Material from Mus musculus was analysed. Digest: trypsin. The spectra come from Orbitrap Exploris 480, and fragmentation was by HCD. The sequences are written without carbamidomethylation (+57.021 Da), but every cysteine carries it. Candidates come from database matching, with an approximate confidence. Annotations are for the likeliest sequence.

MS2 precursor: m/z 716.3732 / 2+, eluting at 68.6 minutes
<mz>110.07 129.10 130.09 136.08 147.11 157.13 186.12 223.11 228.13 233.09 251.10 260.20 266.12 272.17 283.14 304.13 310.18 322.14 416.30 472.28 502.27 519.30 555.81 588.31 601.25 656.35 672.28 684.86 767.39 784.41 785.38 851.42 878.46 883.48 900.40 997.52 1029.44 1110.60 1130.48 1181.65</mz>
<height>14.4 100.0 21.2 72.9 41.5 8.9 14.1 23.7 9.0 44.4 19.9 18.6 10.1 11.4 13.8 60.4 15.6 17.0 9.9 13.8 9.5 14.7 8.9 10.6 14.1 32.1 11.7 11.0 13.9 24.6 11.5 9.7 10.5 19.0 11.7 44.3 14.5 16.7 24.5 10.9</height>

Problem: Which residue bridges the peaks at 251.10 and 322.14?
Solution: Spacing 71.04 -> alanine (A), residue mass 71.04.

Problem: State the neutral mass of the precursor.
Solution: Taking the proton mass 1.00728 off the m/z and then multiplying by 2 gives 1430.732 Da.

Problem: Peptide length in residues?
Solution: 12 residues long.

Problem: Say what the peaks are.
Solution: 147.11 is y1, 260.20 is y2, 519.30 is y4, 656.35 is y5, 784.41 is y6, 883.48 is y7, 997.52 is y8, 1110.60 is y9, 555.81 is y9^2+, 1181.65 is y10, 251.10 is b2, 322.14 is b3, 129.10 is y1-18, 130.09 is y1-17, 502.27 is y4-17, 767.39 is y6-17, 233.09 is b2-18, 304.13 is b3-18, 223.11 is a2, 228.13 is int LN, 266.12 is int QH, 110.07 is imm(H), 136.08 is imm(Y)

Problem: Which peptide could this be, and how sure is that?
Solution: YSALNVQHQMLK [secure]

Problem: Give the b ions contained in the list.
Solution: b2 and b3.

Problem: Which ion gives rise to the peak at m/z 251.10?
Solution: m/z 251.10 = b2; the first 2 residues (YS), charge 1+.